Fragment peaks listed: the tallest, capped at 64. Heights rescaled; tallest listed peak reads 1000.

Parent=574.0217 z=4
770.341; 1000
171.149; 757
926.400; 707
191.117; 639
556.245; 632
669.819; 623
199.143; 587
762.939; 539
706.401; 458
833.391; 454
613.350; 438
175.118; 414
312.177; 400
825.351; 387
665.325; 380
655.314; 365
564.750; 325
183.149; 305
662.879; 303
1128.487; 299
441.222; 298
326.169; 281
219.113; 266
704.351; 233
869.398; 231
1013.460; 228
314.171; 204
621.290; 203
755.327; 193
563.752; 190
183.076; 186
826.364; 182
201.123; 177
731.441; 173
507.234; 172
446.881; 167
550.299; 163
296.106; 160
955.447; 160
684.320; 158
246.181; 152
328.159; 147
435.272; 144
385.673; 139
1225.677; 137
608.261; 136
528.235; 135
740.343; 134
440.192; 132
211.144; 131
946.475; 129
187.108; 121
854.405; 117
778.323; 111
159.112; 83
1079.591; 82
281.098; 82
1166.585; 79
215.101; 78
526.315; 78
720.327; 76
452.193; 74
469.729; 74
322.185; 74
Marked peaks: 770.34 y6+, 556.25 y4+, 669.82 y12++, 175.12 y1+, 312.18 y2+, 655.31 y5+, 564.75 y10++, 1128.49 y10+, 441.22 y3+, 326.17 internal PLD, 219.11 y5+++, 1013.46 y9+, 314.17 internal VDV, 621.29 y11++, 755.33 b6+, 507.23 y9++, 446.88 y12+++, 955.45 b8+, 328.16 y5++, 385.67 y6++, 608.26 b5+, 854.41 b7+
Peptide call: NPVC(cam)HFVTPLDGSVDVDEHR
Probability correct: 99%
Mods: carbamidomethylation on C4
Chemical formula: C98H149N29O33S
Theoretical neutral mass: 2292.0593 Da
Precursor mass error: -0.7 ppm
Protein's organism: Homo sapiens
Measured neutral mass: 2292.058 Da
Order not shown by the fragments: N1-H5, G12-V14
Apparently also in the isolation window: AFTC(cam)DDLFR, charge 2, m/z 572.76; its peaks: 322.19 y2+, 435.27 y3+, 550.30 y4+, 665.33 y5+, 825.35 y6+, 926.40 y7+

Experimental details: Source species: Homo sapiens. Proteolysis: trypsin. MS/MS fragmentation: HCD.